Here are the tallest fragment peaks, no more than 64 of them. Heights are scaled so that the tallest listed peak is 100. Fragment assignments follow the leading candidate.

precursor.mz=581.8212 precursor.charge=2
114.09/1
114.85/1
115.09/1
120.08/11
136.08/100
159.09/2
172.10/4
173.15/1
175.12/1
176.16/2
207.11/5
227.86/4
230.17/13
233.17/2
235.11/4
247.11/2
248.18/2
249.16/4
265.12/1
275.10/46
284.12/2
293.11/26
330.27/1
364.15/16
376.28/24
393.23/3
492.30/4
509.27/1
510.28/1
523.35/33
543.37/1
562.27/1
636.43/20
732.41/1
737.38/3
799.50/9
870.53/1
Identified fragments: 376.28 y1; 523.35 y2; 636.43 y3; 799.50 y4; 870.53 y5; 293.11 b2; 364.15 b3; 275.10 b2-H2O; 265.12 a2; 207.11 internal YA-CO; 235.11 internal YA; 120.08 immonium F; 136.08 immonium Y; 230.17 cleaved tag
Peptide: [Acetyl]-SYAYLFK[TMT6plex] - 0.99
Molecular formula: C55[13C]4H84N9[15N]O14
Intensity explained: 87%
Backbone bonds with an ion: 5 of 6
Source protein: Ras-related protein Rab-2 (Rab2, O18333)

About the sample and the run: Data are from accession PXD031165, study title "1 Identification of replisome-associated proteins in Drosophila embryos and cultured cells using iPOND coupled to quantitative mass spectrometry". This one is from Drosophila melanogaster. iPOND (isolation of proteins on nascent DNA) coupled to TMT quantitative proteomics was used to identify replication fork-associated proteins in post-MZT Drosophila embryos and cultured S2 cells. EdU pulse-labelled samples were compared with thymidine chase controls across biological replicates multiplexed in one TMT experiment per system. Recorded for this sample: extract: iPOND streptavidin pull-down of EdU-labelled nascent chromatin; multiplexed conditions: EdU pulse and thymidine chase replicates. Proteins were digested with trypsin. Fragmented using HCD.